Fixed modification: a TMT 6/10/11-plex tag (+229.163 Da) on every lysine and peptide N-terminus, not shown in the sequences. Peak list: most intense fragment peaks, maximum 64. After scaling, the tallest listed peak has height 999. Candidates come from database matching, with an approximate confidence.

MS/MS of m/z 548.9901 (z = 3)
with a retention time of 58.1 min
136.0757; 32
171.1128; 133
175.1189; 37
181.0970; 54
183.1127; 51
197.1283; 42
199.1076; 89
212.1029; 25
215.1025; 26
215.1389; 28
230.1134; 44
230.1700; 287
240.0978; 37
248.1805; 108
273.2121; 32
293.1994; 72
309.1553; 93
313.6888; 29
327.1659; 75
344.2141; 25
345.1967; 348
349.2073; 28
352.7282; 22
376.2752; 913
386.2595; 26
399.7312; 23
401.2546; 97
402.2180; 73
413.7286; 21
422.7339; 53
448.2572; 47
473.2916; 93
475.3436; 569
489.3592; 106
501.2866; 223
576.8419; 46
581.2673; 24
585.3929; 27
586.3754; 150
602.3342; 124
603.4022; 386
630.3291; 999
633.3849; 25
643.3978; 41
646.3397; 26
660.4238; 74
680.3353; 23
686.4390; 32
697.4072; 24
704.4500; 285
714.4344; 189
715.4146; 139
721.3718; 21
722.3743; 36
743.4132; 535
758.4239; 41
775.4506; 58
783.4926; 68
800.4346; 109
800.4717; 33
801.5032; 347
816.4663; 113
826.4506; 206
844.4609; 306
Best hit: DGVELTPTQVK
Estimated confidence: high
Modified residues: only the fixed ones; Chemical formula: C67[13C]8H127N15[15N]2O23; Mass error: -0.9 ppm; Explained intensity: 82%; Protein: GH14494p (Dmel\CG17919, Q9VI09); Protein's organism: Drosophila melanogaster; Measured neutral mass: 1643.948 Da
Peak identities:
- int. TP-CO, 171.1128
- int. TP-H2O, 181.0970
- int. LT-H2O, 197.1283
- int. TP, 199.1076
- int. TQ-H2O, 212.1029
- int. LT, 215.1389
- int. TQ, 230.1134
- intact tag, 230.1700
- int. PTQ-H2O, 309.1553
- int. PTQ, 327.1659
- y4-NH3++, 344.2141
- b1+, 345.1967
- y4++, 352.7282
- y1+, 376.2752
- y5++, 401.2546
- b2+, 402.2180
- a3+, 473.2916
- y2+, 475.3436
- b3+, 501.2866
- y3-H2O+, 585.3929
- y3-NH3+, 586.3754
- a4+, 602.3342
- y3+, 603.4022
- b4+, 630.3291
- y4-H2O+, 686.4390
- y4+, 704.4500
- a5+, 715.4146
- b5+, 743.4132
- y5-H2O+, 783.4926
- y5+, 801.5032
- a6+, 816.4663
- b6-H2O+, 826.4506
- b6+, 844.4609

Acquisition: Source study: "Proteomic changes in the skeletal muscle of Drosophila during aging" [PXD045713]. Origin (species): Drosophila melanogaster. Thoraces (50 per sample) homogenised in 8 M urea, LysC/trypsin digestion, TMT 10-plex labelling, pooled, basic pH reverse-phase fractionation, acidic pH C18 nanoLC-MS/MS on Orbitrap Fusion, data-dependent HCD. Experimental condition: run type: fraction series; strain: w1118; material: thorax (skeletal muscle), male; mixed conditions: age 1 week and 8 weeks; fraction: 9. Digestion: trypsin. Instrument: Orbitrap Fusion; fragmentation: HCD.